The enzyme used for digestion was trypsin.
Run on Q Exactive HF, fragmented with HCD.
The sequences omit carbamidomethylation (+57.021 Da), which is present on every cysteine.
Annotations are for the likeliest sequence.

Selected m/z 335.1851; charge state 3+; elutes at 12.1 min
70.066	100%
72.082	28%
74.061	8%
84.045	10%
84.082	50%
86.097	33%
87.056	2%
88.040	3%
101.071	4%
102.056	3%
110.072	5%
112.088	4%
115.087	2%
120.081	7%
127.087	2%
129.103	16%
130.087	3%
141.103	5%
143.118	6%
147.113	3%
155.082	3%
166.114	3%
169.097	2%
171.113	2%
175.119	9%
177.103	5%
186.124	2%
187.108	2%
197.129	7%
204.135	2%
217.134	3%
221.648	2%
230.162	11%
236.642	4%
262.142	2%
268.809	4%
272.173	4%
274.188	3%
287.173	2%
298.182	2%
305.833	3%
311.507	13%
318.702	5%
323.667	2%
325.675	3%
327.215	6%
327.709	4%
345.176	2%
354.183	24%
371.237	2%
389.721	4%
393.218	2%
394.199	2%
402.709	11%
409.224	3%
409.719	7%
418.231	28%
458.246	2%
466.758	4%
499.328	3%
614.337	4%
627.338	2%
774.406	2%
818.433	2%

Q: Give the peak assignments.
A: imm(P) 70.066; y1^2+ 74.061; imm(K-17) 84.082; imm(D) 88.040; imm(R-17) 112.088; imm(F) 120.081; y1-18 129.103; y1-17 130.087; a2 141.103; y1 147.113; b2 169.097; y3-17^2+ 221.648; y3^2+ 230.162; y8^3+ 311.507; y6^2+ 389.721; y7-18^2+ 409.224; y7-17^2+ 409.719; y7^2+ 418.231; y8-17^2+ 458.246; y8^2+ 466.758; y5-17 614.337; y7-17 818.433

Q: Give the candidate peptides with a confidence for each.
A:
#1 APGFGDRRK (confidence 98%)